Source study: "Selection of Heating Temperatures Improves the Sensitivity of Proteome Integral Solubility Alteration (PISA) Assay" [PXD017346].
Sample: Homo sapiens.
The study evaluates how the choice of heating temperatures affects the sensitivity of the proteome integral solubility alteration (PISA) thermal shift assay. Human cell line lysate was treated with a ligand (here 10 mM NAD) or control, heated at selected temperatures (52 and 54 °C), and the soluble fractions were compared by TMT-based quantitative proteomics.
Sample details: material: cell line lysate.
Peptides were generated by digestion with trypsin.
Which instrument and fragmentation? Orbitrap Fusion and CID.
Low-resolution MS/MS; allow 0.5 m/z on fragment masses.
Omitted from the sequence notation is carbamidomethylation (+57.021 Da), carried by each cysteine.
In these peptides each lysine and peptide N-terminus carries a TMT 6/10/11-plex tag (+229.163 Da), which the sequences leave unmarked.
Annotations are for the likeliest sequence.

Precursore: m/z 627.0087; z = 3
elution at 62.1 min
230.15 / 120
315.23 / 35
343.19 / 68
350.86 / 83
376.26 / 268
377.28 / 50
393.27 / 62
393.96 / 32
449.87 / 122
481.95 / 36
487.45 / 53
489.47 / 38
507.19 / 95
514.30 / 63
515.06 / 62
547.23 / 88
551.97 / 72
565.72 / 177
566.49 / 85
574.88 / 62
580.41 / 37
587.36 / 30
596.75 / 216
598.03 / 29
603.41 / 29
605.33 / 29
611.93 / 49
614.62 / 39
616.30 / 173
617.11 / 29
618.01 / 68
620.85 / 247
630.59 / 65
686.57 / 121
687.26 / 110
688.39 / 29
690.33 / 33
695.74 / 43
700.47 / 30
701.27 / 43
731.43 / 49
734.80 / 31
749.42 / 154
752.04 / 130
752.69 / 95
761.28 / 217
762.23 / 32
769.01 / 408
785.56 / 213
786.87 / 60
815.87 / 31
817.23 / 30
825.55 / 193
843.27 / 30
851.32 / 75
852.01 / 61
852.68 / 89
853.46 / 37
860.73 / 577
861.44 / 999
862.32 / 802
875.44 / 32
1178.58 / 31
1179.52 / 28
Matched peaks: 376.26 -> y(1) +K, 749.42 -> y(4) +ELM, 587.36 -> y(7)++ +CLE[+21.9819], 769.01 -> y(10)++ +YLS, 343.19 -> b(1) +I, 565.72 -> b(7)++, 752.69 -> b(10)++ +ELM, 603.41 -> y(3)-NH3, 731.43 -> y(4)-H2O, 315.23 -> a(1), 507.19 -> y(2) or y(6)++, 687.26 -> y(9)++ or b(9)++, 377.28 -> y(1) isotope
What it could be:
#1 IYLSCLEELMK with a sodium ion in place of a proton (+21.982 Da) (unlocalised) (high)
From protein: Pachytene checkpoint protein 2 homolog (TRIP13, Q15645)
Protein positions: 330-340